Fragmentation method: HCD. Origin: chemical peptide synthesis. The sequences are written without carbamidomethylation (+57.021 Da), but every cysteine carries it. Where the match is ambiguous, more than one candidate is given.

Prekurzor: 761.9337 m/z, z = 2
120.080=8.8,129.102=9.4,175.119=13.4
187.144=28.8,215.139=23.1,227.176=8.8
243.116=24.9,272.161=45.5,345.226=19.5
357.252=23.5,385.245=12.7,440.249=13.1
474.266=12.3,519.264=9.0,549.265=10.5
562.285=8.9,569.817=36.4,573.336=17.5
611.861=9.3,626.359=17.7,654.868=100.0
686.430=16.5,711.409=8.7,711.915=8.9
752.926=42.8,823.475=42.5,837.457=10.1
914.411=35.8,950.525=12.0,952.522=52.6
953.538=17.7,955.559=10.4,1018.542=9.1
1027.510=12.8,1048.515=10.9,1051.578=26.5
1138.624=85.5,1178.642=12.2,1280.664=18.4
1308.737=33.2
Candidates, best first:
  TLGISVEHLVEGLR (confidence 99%)
Mods: none
Molecular formula: C67H115N19O21
Calculated mass: 1521.8515 Da
Mass error: +0.9 ppm
Backbone bonds with an ion: 12 of 13
Precursor neutral mass: 1521.853 Da
Fragment ions: y1 at 175.119; a2 at 187.144; b2 at 215.139; b3 at 272.161; y3 at 345.226; a4 at 357.252; b4 at 385.245; y4 at 474.266; y10++ at 569.817; y5 at 573.336; y11++ at 626.359; y12++ at 654.868; y6 at 686.430; y13++ at 711.409; y13++ isotope at 711.915; precursor-H2O++ at 752.926; y7 at 823.475; b8 at 837.457; b9 at 950.525; y8 at 952.522; y9 at 1051.578; y10 at 1138.624; b11 at 1178.642; y12 at 1308.737